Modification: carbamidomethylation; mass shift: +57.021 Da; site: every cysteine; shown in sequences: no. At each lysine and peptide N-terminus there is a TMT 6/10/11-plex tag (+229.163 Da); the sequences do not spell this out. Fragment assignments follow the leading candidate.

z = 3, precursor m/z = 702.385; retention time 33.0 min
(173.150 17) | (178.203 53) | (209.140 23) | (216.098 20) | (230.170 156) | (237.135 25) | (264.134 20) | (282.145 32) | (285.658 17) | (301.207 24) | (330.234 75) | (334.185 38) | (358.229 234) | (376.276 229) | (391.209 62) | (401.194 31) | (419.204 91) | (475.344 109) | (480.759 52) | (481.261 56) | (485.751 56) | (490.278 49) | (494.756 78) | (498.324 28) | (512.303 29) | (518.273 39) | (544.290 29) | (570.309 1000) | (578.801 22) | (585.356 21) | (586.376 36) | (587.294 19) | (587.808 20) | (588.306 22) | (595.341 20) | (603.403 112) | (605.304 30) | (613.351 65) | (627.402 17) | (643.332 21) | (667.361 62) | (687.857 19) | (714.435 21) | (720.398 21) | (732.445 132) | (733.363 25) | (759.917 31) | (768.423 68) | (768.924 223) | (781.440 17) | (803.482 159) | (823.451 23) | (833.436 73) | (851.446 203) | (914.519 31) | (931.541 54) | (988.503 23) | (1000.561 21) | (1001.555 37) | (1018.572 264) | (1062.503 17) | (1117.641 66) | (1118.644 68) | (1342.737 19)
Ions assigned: 570.309 -> b3, 1018.572 -> y7, 358.229 -> b1, 376.276 -> y1, 851.446 -> b6, 803.482 -> y5, 230.170 -> whole tag, 732.445 -> y4, 603.403 -> y3, 475.344 -> y2, 419.204 -> internal PPSH, 494.756 -> b7++, 330.234 -> a1, 833.436 -> b6-H2O, 768.423 -> y12++, 1118.644 -> y8 isotope, 1117.641 -> y8, 667.361 -> b4, 485.751 -> b7-H2O++, 931.541 -> y6, 518.273 -> internal PPSHV, 1001.555 -> y7-NH3, 586.376 -> y3-NH3, 282.145 -> internal PPS, 759.917 -> y12-NH3++, 914.519 -> y6-NH3, 605.304 -> internal PPSHVS, 544.290 -> b8++, 237.135 -> internal HV, 823.451 -> a6, 209.140 -> internal HV-CO, 988.503 -> b7, 588.306 -> b9++ isotope, 578.801 -> b9-H2O++, 714.435 -> y4-H2O, 1000.561 -> y7-H2O, 587.808 -> b9++, 216.098 -> internal SQ, 264.134 -> internal PPS-H2O
Assignment: QPDPPSHVSQAEQVK
Estimated probability: 99%
Calculated monoisotopic mass: 2104.1319 Da | Intensity explained: 80% | Bond coverage: 12 of 14 | Source protein: Calpastatin (Cast, P51125) | Protein positions: 382-396 | Species: Mus musculus | Measured neutral mass: 2104.133 Da | Residues whose order the peaks leave open: P2-D3, P5-S6

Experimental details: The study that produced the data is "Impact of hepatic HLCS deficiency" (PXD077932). Sample origin: Mus musculus. Experimental condition: run type: fraction series; material: liver; genotype: Hlcs floxed; time: 24 h fasted; tmt mix: eGFP-injected control and iCre-injected Hlcs liver knockout; fraction: 19. Protease used: trypsin. The instrument in this experiment was Orbitrap Fusion Lumos; ions were fragmented by HCD.